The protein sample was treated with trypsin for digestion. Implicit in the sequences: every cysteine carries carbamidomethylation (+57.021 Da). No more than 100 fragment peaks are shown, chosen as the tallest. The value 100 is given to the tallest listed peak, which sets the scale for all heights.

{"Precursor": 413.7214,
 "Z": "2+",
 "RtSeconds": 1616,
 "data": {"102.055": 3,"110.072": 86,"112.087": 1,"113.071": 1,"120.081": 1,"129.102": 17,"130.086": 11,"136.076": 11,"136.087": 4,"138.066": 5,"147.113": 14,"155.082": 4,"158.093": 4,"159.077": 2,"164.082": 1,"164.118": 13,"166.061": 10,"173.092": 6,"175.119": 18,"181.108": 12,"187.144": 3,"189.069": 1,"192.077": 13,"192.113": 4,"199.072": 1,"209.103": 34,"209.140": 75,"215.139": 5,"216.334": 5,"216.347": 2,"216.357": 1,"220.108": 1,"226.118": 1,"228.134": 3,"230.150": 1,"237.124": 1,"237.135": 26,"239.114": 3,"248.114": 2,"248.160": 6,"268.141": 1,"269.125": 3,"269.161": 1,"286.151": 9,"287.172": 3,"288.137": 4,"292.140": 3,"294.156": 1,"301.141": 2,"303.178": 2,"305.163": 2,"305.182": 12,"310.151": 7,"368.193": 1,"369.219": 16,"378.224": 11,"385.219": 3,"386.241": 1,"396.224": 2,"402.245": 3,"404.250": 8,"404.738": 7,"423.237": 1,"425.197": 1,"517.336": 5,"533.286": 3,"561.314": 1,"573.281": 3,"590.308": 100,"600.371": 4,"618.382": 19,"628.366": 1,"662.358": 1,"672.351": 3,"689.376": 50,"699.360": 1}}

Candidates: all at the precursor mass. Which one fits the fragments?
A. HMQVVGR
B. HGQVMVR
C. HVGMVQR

HVGMVQR, labeled C. Totals of matched b and y ions: 2 for A, 2 for B and 9 for C.

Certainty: 99%
Matched peaks:
| m/z | ion |
|---|---|
| 110.072 | imm(H) |
| 112.087 | imm(R-NH3) |
| 158.093 | y1-NH3 |
| 175.119 | y1 |
| 189.069 | internal-GM |
| 209.140 | a2 |
| 228.134 | internal-VQ |
| 237.135 | b2 |
| 286.151 | y2-NH3 |
| 288.137 | internal-VGM |
| 294.156 | b3 |
| 303.178 | y2 |
| 385.219 | y3-NH3 |
| 402.245 | y3 |
| 425.197 | b4 |
| 533.286 | y4 |
| 573.281 | y5-NH3 |
| 590.308 | y5 |
| 672.351 | y6-NH3 |
| 689.376 | y6 |